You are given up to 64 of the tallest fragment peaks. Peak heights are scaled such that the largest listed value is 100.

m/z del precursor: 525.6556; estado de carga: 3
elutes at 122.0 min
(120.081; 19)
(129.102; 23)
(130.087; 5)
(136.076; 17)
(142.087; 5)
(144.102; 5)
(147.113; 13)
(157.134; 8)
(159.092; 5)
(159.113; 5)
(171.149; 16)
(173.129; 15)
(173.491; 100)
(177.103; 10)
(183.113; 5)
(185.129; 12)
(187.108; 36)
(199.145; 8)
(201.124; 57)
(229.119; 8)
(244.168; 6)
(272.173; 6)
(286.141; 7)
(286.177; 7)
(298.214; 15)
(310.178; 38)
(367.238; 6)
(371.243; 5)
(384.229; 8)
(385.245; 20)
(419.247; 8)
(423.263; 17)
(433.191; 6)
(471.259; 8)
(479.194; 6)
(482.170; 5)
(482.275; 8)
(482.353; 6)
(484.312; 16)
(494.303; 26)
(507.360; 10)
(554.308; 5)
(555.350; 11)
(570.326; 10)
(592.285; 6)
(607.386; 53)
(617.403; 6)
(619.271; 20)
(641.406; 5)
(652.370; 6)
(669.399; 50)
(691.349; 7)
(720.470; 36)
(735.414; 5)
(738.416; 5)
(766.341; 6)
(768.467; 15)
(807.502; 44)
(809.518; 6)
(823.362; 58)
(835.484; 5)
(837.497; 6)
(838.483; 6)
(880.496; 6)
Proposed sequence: VVK(cm)VANVSLLALYK
Probability: 0.75
Next best: none found
Precursor neutral mass: 1573.945 Da
Peak annotations:
(120.081; 19) (?)
(129.102; 23) (y1-H2O)
(130.087; 5) (y1-NH3)
(136.076; 17) (imm Y)
(142.087; 5) (?)
(144.102; 5) (?)
(147.113; 13) (y1)
(157.134; 8) (LA-CO internal)
(159.092; 5) (?)
(159.113; 5) (VS-CO internal)
(171.149; 16) (a2)
(173.129; 15) (SL-CO internal)
(173.491; 100) (?)
(177.103; 10) (?)
(183.113; 5) (SL-H2O internal)
(185.129; 12) (LA internal)
(187.108; 36) (VS internal)
(199.145; 8) (b2)
(201.124; 57) (SL internal)
(229.119; 8) (?)
(244.168; 6) (?)
(272.173; 6) (?)
(286.141; 7) (?)
(286.177; 7) (VK(cm) internal)
(298.214; 15) (LLA internal)
(310.178; 38) (y2)
(367.238; 6) (b3-H2O)
(371.243; 5) (?)
(384.229; 8) (VANV internal)
(385.245; 20) (b3)
(419.247; 8) (b8-H2O++)
(423.263; 17) (y3)
(433.191; 6) (?)
(471.259; 8) (K(cm)VAN internal)
(479.194; 6) (?)
(482.170; 5) (?)
(482.275; 8) (?)
(482.353; 6) (?)
(484.312; 16) (b4)
(494.303; 26) (y4)
(507.360; 10) (?)
(554.308; 5) (?)
(555.350; 11) (b5)
(570.326; 10) (?)
(592.285; 6) (?)
(607.386; 53) (y5)
(617.403; 6) (?)
(619.271; 20) (?)
(641.406; 5) (a6)
(652.370; 6) (b6-NH3)
(669.399; 50) (b6)
(691.349; 7) (?)
(720.470; 36) (y6)
(735.414; 5) (?)
(738.416; 5) (?)
(766.341; 6) (?)
(768.467; 15) (b7)
(807.502; 44) (y7)
(809.518; 6) (?)
(823.362; 58) (?)
(835.484; 5) (?)
(837.497; 6) (b8-H2O)
(838.483; 6) (b8-NH3)
(880.496; 6) (?)

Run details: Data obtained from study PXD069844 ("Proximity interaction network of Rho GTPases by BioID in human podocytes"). organism=Homo sapiens. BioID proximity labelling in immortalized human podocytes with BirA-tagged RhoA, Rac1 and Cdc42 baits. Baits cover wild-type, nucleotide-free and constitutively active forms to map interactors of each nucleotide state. The sample: material: immortalized podocytes, streptavidin pulldown; treatment: BioID bait Rac1; genotype: wild type. Proteins were subjected to digestion with trypsin. Instrument for these spectra: Orbitrap Fusion.